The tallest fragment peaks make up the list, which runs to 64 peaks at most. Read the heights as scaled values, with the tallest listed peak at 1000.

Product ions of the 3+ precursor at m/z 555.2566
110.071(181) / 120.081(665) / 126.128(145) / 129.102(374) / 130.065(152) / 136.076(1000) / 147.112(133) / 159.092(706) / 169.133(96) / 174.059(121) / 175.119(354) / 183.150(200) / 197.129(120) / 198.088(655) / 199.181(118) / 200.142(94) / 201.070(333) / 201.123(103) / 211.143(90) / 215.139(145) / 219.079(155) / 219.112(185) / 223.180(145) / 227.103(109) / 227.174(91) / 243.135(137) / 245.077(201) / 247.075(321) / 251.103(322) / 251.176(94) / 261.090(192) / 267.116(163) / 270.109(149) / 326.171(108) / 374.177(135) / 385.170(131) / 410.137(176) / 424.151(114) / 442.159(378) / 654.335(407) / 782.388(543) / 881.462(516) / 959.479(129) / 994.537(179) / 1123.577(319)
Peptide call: MDYMELVQNHIDR (confident, 99%)
Formula: C70H110N20O23S2; Calculated mass: 1662.7494 Da; Mass error: -0.9 ppm; Bonds covered: 8 of 12; Order taken from the database: M1-D2, N9-D12
Annotated peaks:
* 110.071 = imm. H
* 136.076 = imm. Y
* 175.119 = y1
* 219.079 = a2
* 247.075 = b2
* 374.177 = int. MEL
* 410.137 = b3
* 424.151 = int. YME
* 654.335 = y5
* 782.388 = y6
* 881.462 = y7
* 994.537 = y8
* 1123.577 = y9

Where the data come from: The sample originates from Solanum lycopersicum. Sample details: strain: Micro-Tom; material: stamens from 10 mm floral buds. Cleavage enzyme: trypsin. Measured on Q Exactive.